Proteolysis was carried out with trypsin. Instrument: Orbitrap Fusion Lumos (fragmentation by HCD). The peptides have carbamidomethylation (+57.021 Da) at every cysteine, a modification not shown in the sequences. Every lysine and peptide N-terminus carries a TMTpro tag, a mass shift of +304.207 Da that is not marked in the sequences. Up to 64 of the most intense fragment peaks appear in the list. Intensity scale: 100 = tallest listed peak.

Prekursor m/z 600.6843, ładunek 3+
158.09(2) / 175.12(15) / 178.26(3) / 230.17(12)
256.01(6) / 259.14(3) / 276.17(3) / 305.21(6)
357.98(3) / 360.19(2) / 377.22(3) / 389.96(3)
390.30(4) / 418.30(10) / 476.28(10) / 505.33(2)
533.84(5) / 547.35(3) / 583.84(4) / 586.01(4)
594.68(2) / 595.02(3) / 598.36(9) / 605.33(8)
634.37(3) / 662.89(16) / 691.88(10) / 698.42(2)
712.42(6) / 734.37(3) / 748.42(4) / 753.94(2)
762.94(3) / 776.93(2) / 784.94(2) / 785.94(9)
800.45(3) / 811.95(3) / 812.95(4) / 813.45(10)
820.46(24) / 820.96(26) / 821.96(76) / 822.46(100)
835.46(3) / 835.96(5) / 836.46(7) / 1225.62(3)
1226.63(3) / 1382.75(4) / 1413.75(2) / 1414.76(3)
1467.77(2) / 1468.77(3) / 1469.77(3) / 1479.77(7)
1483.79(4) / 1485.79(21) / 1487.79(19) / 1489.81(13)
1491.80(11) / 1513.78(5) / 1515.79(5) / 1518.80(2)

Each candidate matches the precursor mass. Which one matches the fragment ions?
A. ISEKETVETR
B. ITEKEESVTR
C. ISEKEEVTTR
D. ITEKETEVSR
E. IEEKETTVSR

ISEKEEVTTR, choice C. Matching b and y ions: 15 for A, 7 for B, 17 for C, 5 for D and 5 for E.

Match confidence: 99%
Ion assignments: 158.09 = y1-NH3, 175.12 = y1, 259.14 = y2-NH3, 276.17 = y2, 305.21 = tag ion, 360.19 = y3-NH3, 377.22 = y3, 390.30 = a1, 418.30 = b1, 476.28 = y4, 505.33 = b2, 533.84 = b4^2+, 583.84 = y7^2+, 594.68 = p-H2O^3+, 595.02 = p-NH3^3+, 598.36 = b5^2+, 605.33 = y5, 634.37 = b3, 662.89 = b6^2+, 691.88 = y9^2+, 712.42 = b7^2+, 734.37 = y6, 753.94 = b8-H2O^2+, 762.94 = b8^2+, 1382.75 = y9